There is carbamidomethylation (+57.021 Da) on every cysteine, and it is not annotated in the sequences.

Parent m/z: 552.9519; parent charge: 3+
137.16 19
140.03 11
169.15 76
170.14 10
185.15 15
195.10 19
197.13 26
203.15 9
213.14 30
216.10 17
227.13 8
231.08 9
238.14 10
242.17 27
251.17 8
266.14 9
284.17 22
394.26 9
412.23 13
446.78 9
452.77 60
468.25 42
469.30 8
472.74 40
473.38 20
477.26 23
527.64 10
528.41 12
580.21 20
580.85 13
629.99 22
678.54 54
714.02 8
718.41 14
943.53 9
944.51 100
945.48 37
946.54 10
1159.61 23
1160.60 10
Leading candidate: ETAPVSQPENK(+8)PESK(+8) - confident, 99%
Modified residues: a heavy SILAC label on K11 and a heavy SILAC label on K15
Monoisotopic mass: 1655.8337 Da
Mass error: +0.1 ppm
Share of listed intensity explained: 63%
Backbone bonds with an ion: 8 of 14
Organism: Homo sapiens
Order taken from the database: E1-T2, S6-Q7, P8-E9, N10-K11, P12-E13, S14-K15
Identified fragments:
137.16 19 y1-H2O
140.03 11 n/a
169.15 76 n/a
170.14 10 n/a
185.15 15 n/a
195.10 19 n/a
197.13 26 n/a
203.15 9 a2
213.14 30 b2-H2O
216.10 17 n/a
227.13 8 n/a
231.08 9 b2
238.14 10 n/a
242.17 27 y2
251.17 8 n/a
266.14 9 n/a
284.17 22 b3-H2O
394.26 9 n/a
412.23 13 n/a
446.78 9 n/a
452.77 60 y12^3
468.25 42 y4
469.30 8 y4 13C
472.74 40 y8^2
473.38 20 n/a
477.26 23 n/a
527.64 10 b10^2 or y9-H2O^2
528.41 12 n/a
580.21 20 y10^2
580.85 13 n/a
629.99 22 y11^2
678.54 54 y12^2
714.02 8 y13^2
718.41 14 y6
943.53 9 n/a
944.51 100 y8
945.48 37 y8 13C
946.54 10 n/a
1159.61 23 y10
1160.60 10 y10 13C

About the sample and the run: Sample species: Homo sapiens. The instrument was Orbitrap Fusion. Low-resolution MS/MS; allow 0.5 m/z on fragment masses.